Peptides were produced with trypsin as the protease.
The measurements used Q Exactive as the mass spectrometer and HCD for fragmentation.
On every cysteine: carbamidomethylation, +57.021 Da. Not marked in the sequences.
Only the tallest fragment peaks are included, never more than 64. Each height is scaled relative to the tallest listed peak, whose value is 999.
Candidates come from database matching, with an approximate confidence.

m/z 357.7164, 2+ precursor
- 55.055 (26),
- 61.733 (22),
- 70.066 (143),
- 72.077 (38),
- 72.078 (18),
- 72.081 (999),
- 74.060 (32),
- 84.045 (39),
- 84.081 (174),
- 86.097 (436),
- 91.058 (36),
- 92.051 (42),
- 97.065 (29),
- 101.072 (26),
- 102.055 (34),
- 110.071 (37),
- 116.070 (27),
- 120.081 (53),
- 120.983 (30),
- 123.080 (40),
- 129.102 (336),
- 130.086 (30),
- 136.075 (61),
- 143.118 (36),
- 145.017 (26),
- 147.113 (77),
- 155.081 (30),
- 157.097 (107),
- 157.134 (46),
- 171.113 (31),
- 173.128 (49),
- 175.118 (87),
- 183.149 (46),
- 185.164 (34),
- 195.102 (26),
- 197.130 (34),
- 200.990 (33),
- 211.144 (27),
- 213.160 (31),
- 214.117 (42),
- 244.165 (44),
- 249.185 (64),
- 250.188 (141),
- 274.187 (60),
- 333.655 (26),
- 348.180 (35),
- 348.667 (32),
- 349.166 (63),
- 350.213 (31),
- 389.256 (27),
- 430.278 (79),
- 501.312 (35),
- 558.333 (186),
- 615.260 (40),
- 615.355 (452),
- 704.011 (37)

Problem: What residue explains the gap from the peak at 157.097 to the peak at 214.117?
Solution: That is a gap of 57.020, so it matches glycine (G) (residue mass 57.021).

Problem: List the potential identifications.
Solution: VGGAGVVR, probability 99%

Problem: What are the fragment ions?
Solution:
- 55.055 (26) unassigned,
- 61.733 (22) unassigned,
- 70.066 (143) unassigned,
- 72.077 (38) unassigned,
- 72.078 (18) unassigned,
- 72.081 (999) immonium V,
- 74.060 (32) unassigned,
- 84.045 (39) unassigned,
- 84.081 (174) unassigned,
- 86.097 (436) unassigned,
- 91.058 (36) unassigned,
- 92.051 (42) unassigned,
- 97.065 (29) unassigned,
- 101.072 (26) unassigned,
- 102.055 (34) unassigned,
- 110.071 (37) unassigned,
- 116.070 (27) unassigned,
- 120.081 (53) unassigned,
- 120.983 (30) unassigned,
- 123.080 (40) unassigned,
- 129.102 (336) a2,
- 130.086 (30) unassigned,
- 136.075 (61) unassigned,
- 143.118 (36) unassigned,
- 145.017 (26) unassigned,
- 147.113 (77) unassigned,
- 155.081 (30) unassigned,
- 157.097 (107) b2,
- 157.134 (46) unassigned,
- 171.113 (31) unassigned,
- 173.128 (49) unassigned,
- 175.118 (87) y1,
- 183.149 (46) unassigned,
- 185.164 (34) unassigned,
- 195.102 (26) unassigned,
- 197.130 (34) unassigned,
- 200.990 (33) unassigned,
- 211.144 (27) unassigned,
- 213.160 (31) unassigned,
- 214.117 (42) b3,
- 244.165 (44) unassigned,
- 249.185 (64) unassigned,
- 250.188 (141) unassigned,
- 274.187 (60) y2,
- 333.655 (26) unassigned,
- 348.180 (35) unassigned,
- 348.667 (32) unassigned,
- 349.166 (63) unassigned,
- 350.213 (31) unassigned,
- 389.256 (27) unassigned,
- 430.278 (79) y4,
- 501.312 (35) y5,
- 558.333 (186) y6,
- 615.260 (40) unassigned,
- 615.355 (452) y7,
- 704.011 (37) unassigned

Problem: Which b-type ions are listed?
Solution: b2 and b3.

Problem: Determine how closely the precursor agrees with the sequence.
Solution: Computed m/z 357.7165, giving -0.2 ppm error.

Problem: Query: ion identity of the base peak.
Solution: The signal at m/z 72.081 corresponds to immonium V, namely the immonium ion of valine.